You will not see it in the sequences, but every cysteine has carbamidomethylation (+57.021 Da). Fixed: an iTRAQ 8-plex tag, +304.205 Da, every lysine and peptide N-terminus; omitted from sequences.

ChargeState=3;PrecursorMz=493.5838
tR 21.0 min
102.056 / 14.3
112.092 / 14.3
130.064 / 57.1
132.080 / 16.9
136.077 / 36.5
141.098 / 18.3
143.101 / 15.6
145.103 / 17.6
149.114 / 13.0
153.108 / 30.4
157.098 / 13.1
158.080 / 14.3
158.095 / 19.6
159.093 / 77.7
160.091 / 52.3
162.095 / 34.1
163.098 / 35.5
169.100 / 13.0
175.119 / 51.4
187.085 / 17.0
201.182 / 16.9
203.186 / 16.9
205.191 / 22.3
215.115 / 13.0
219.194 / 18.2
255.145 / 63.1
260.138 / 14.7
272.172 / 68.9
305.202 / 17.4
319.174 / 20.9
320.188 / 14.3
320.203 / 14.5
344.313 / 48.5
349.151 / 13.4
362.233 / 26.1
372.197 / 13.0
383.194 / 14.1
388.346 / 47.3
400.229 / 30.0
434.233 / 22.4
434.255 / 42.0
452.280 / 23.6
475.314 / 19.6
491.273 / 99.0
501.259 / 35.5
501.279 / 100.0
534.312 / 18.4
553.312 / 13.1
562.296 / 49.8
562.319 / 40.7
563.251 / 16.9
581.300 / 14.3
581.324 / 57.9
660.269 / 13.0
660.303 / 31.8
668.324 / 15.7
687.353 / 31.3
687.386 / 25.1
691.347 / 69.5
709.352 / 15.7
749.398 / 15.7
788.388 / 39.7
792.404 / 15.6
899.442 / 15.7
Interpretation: EGAETWTQPR [99%]
Mods: only the fixed ones
Molecular formula: C57[13C]7H99N18[15N]O21
Theoretical neutral mass: 1477.7468 Da
Error: -11.6 ppm
Share of listed intensity explained: 40%
Species: Felis catus
Observed mass: 1477.730 Da
Order taken from the database: none
Annotated peaks:
- 175.119: y1
- 272.172: y2
- 400.229: y3
- 501.279: y4
- 687.353: y5
- 434.255: b1
- 491.273: b2
- 562.319: b3
- 691.347: b4
- 792.404: b5
- 158.095: y1-NH3
- 255.145: y2-NH3
- 899.442: y7-H2O
- 534.312: a3
- 102.056: E immonium
- 159.093: W immonium

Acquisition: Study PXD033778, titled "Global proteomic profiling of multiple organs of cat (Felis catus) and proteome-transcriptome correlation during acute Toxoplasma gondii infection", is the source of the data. Derived from Felis catus. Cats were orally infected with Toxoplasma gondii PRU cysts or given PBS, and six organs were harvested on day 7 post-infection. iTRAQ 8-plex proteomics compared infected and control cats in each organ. The protease used was trypsin. The instrument was TripleTOF 5600.